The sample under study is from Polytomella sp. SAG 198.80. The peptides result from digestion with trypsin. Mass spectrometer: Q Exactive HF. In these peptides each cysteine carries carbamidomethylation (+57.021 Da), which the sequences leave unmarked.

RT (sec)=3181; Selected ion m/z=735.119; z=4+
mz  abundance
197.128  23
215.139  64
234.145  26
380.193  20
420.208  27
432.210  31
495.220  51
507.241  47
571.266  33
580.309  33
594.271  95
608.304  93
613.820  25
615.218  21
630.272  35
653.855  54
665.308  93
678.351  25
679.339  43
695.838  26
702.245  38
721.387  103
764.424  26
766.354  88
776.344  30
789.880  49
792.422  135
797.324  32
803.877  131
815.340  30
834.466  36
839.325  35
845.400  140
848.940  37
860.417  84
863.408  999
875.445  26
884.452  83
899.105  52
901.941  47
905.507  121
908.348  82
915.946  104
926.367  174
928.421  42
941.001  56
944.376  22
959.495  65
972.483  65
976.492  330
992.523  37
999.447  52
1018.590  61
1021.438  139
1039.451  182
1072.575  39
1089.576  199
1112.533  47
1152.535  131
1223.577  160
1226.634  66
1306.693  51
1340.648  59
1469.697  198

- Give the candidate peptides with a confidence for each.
  ELSETCHSILALLDEHLIPTASSGESK (prob. 99%)

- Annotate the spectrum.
  a2 215.139 | y2 234.145 | int EHL 380.193 | y4 420.208 | y9 2+ 432.210 | int LDEH 495.220 | y5 507.241 | y6 594.271 | y12 2+ 613.820 | y7 665.308 | y8 766.354 | y9-H2O 845.400 | y16 2+ 848.940 | y9 863.408 | y17-H2O 2+ 875.445 | y17 2+ 884.452 | y25 3+ 899.105 | b8-H2O 926.367 | y18 2+ 941.001 | b8 944.376 | b17-H2O 2+ 972.483 | y10 976.492 | b9-H2O 1039.451 | y11 1089.576 | b10-H2O 1152.535 | b11-H2O 1223.577 | y12 1226.634

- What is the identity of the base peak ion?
  m/z 863.408 is identified as y9, representing the last 9 residues (PTASSGESK), charge 1+.

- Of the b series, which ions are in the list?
  b8.